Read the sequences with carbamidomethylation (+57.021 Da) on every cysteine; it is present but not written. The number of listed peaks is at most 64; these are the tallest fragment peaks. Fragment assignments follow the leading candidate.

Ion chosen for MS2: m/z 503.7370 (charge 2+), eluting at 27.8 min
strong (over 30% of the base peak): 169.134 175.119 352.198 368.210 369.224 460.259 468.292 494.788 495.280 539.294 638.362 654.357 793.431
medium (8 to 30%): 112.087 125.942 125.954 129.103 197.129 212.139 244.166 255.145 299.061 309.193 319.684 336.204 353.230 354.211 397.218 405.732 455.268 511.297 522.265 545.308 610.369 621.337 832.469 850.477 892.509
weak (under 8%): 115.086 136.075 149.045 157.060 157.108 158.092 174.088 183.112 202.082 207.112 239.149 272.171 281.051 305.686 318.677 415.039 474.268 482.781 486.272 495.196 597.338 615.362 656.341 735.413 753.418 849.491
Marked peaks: 129.103: y1-H2O+; 174.088: a2+; 202.082: b2+; 244.166: y2+; 545.308: y5+; 656.341: y6-H2O+
Possible identities: {"NSMEPGFPK": 0.90}
Mods: none
Precursor mass error: +0.5 ppm
Intensity explained: 5%
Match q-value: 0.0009
Stretches of unproven order: N1-S2, M3-E4, P5-F7, P8-K9

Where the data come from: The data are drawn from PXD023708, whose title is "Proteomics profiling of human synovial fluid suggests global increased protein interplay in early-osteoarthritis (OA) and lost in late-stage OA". The sample was prepared from Homo sapiens. Sample conditions: material: synovial fluid; clinical group: knee osteoarthritis. Enzymatic digestion was performed using trypsin. Acquired on Q Exactive HF-X with HCD.